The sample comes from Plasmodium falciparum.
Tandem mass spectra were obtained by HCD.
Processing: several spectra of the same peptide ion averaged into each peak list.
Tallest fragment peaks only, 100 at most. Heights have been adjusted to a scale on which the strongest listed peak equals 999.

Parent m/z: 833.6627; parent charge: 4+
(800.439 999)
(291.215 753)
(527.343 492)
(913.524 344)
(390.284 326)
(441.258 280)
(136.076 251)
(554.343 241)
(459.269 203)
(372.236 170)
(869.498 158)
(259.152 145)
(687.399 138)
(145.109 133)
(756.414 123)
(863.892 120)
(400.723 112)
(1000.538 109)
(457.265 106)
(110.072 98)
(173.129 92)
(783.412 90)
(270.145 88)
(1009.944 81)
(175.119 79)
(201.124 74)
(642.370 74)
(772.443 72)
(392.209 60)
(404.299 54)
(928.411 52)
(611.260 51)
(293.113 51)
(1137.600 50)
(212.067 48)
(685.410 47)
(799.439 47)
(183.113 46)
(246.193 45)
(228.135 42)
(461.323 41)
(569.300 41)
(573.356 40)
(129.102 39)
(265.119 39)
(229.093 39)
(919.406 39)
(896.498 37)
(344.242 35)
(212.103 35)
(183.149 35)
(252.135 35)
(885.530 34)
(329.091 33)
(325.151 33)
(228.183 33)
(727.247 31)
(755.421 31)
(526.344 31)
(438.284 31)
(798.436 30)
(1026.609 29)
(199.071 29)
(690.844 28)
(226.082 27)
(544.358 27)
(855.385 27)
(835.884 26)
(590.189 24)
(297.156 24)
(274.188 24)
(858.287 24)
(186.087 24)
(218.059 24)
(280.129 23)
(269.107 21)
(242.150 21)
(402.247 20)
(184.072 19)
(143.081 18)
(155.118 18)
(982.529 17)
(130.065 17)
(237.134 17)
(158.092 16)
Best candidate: [+144.1021]-NISLNNIISSLYEGC[+57.0215]ENEHMLNDHVK[+144.1021]
Match confidence: 0.99
Next best: none found
Modifications: an iTRAQ 4-plex tag on the N-terminus, carbamidomethylation on C15 and an iTRAQ 4-plex tag on K26; Theoretical neutral mass: 3330.6216 Da; Share of listed intensity explained: 78%; Backbone bonds with an ion: 18 of 25; Stretches of unproven order: L4-N6, S9-L11, G14-E16, N17-E18
Ions assigned:
imm(H)	110.072
imm(Y)	136.076
whole tag	145.109
internal IS-CO	173.129
internal IS-H2O	183.113
internal IS	201.124
internal GC[+57.0215]	218.059
internal LN	228.135
internal NN	229.093
internal HV	237.134
b1	259.152
internal YE-CO	265.119
internal HM	269.107
y1-NH3	274.188
y1	291.215
internal YE	293.113
a2	344.242
b2	372.236
y2	390.284
b3-H2O	441.258
b3	459.269
y3	527.343
b4-H2O	554.343
y8 2+	569.300
y4	642.370
y10 2+	690.844
y5	756.414
a6	772.443
b6-NH3	783.412
b6	800.439
y13-NH3 2+	855.385
y13 2+	863.892
y6	869.498
a7	885.530
b7-NH3	896.498
b7	913.524
y14-H2O 2+	919.406
y14 2+	928.411
y7-H2O	982.529
y7	1000.538
y15 2+	1009.944
b8	1026.609
y8	1137.600